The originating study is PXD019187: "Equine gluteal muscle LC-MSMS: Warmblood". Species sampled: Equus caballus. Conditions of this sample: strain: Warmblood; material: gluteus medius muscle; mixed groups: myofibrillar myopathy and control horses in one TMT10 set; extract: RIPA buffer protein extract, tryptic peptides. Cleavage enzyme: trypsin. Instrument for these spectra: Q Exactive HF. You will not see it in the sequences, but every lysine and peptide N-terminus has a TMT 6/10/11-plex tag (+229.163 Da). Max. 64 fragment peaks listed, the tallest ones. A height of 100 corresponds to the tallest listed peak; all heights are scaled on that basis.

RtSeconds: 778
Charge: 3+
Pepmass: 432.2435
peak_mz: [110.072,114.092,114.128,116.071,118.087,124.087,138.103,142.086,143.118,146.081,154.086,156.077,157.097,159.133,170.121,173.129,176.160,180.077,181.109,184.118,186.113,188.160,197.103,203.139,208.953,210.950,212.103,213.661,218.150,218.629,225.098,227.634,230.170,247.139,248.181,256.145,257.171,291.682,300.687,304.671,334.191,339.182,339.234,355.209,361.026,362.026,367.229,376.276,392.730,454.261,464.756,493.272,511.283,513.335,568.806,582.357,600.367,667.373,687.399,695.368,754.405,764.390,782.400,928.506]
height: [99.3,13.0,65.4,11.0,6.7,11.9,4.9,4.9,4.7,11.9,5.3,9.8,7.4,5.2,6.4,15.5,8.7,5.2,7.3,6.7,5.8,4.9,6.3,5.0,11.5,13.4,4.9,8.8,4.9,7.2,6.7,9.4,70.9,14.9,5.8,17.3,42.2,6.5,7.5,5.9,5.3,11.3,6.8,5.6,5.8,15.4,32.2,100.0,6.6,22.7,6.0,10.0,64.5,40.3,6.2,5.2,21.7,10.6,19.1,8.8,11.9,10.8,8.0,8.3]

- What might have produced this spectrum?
  HSGPSSHK - 0.99

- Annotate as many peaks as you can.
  {"376.276": "y1", "110.072": "imm(H)", "230.170": "cleaved tag", "511.283": "b3", "257.171": "y2^2", "513.335": "y2", "367.229": "b1", "454.261": "b2", "600.367": "y3", "687.399": "y4", "256.145": "b3^2", "247.139": "b3-H2O^2", "754.405": "a6", "339.182": "b5-H2O^2", "764.390": "b6-H2O", "667.373": "a5", "493.272": "b3-H2O", "227.634": "b2^2", "695.368": "b5", "928.506": "y7", "782.400": "b6", "300.687": "y3^2", "218.629": "b2-H2O^2", "339.234": "a1", "225.098": "int SH", "184.118": "b1^2", "392.730": "y5^2", "291.682": "y3-H2O^2", "197.103": "int SH-CO", "464.756": "y7^2", "304.671": "b4^2", "582.357": "y3-H2O"}

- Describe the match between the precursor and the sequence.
  Calculation gives m/z 432.2471, hence an error of -8.4 ppm.

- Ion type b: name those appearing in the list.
  b1, b2, b3, b4, b5 and b6.